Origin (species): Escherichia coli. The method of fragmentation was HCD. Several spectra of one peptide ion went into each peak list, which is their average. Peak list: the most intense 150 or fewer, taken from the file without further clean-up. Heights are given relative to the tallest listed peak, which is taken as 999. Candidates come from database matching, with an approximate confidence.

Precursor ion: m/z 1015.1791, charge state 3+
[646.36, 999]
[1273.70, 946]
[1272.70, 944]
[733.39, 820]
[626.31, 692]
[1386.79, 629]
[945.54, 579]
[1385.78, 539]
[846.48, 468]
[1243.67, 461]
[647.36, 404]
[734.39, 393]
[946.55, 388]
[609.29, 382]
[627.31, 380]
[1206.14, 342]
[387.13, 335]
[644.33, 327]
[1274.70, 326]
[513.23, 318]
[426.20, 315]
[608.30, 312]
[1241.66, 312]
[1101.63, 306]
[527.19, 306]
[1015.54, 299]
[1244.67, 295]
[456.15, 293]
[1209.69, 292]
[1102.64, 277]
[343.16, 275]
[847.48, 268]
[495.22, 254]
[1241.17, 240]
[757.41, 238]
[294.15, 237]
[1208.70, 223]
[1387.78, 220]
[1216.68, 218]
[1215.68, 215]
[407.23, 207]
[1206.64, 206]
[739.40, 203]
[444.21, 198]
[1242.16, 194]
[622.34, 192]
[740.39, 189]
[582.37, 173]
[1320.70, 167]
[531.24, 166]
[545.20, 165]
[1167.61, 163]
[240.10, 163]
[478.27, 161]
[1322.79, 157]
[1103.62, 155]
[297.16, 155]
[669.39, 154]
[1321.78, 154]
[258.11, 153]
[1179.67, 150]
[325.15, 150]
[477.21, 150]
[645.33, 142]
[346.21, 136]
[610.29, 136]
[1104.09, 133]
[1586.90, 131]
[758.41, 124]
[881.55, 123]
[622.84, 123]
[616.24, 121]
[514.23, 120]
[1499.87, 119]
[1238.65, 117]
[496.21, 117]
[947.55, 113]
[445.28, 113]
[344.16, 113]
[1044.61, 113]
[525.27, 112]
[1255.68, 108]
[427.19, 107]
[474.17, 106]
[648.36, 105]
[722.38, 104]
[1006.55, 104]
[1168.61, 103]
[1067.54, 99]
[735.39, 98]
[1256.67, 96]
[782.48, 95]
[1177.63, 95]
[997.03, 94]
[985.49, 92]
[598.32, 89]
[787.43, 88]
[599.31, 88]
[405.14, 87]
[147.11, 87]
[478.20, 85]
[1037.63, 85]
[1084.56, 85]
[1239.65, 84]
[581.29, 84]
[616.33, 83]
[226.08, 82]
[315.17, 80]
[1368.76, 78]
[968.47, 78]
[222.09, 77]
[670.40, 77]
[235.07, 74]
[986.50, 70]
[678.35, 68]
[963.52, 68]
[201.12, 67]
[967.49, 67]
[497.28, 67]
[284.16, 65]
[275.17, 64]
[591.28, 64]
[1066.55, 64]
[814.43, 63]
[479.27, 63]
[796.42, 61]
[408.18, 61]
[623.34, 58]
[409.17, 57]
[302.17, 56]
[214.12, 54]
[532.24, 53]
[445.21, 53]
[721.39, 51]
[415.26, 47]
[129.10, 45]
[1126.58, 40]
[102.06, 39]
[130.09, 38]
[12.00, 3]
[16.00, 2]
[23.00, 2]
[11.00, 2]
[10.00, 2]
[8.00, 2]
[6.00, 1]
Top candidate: EQM[Oxidation]SAAGFTLAGADHAIIPVM[Oxidation]LGDAVVAQK, fairly confident, 90%
Modified residues: oxidation on M3 and oxidation on M21 | Elemental formula: C132H215N35O43S2 | Calculated mass: 3042.5154 Da | Matched intensity: 14% | From protein: 2-amino-3-ketobutyrate coenzyme A ligase (kbl, P0AB77) | Protein positions: 311-340 | Stretches of unproven order: E1-Q2, S4-A5, A6-I18, P19-L22, G23-V26
Matched peaks: y1 +K at 147.11; y2 +Q at 275.17; y3 +A at 346.21; y4 +V at 445.28; y8 at 787.43; y12 at 1243.67; y12²⁺ at 622.34; y25²⁺ at 1241.17; b2 +EQ at 258.11; b3 +M[Oxidation] at 405.14; y1-H2O at 129.10; y1-NH3 at 130.09; y12-CH4SO at 1179.67; b2-H2O at 240.10; b3-H2O at 387.13; b4-H2O at 474.17; b5-H2O at 545.20; b6-H2O at 616.24; a1 at 102.06; y12²⁺ M+1 at 622.84; y12²⁺ M+2 at 623.34; y25²⁺ M+1 at 1241.66; y25²⁺ M+2 at 1242.16; y12 M+1 at 1244.67